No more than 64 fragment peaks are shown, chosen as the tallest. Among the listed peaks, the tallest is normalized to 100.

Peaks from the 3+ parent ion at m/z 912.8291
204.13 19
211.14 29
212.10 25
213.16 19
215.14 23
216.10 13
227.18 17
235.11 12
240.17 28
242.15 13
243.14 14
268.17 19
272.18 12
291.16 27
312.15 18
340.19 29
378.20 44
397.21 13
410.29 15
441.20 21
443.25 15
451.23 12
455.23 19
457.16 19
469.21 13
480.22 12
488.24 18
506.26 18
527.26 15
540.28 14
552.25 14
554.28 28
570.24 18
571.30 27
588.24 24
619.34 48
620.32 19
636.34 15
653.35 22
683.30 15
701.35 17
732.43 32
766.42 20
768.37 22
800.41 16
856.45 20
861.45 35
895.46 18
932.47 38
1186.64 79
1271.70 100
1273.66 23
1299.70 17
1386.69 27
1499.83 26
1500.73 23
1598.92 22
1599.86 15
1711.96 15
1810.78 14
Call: GLGPIEEDTILVIDPNKAEILQSSGK
Confidence: 90%
PTMs: none; Formula: C120H202N30O42; Calculated monoisotopic mass: 2735.4593 Da; Precursor error: +2.3 ppm; From protein: Peptidyl-glycine alpha-amidating monooxygenase (Pam, P97467); Observed mass: 2735.465 Da; Order not shown by the fragments: G1-I10, L11-V12, I13-D14, P15-E19, G25-K26
Peak annotations:
ion	m/z
y2	204.13
internal LGP	268.17
y3	291.16
y4	378.20
internal DTIL	443.25
internal DPNK	455.23
y5-18	488.24
y5	506.26
internal PNKAE	540.28
y6	619.34
y12^2	636.34
y7	732.43
y12	1271.70
y14	1499.83
y16	1711.96

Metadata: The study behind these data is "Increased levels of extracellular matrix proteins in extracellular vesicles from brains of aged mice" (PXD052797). Species sampled: Mus musculus. Digested with trypsin. Run on Q Exactive HF.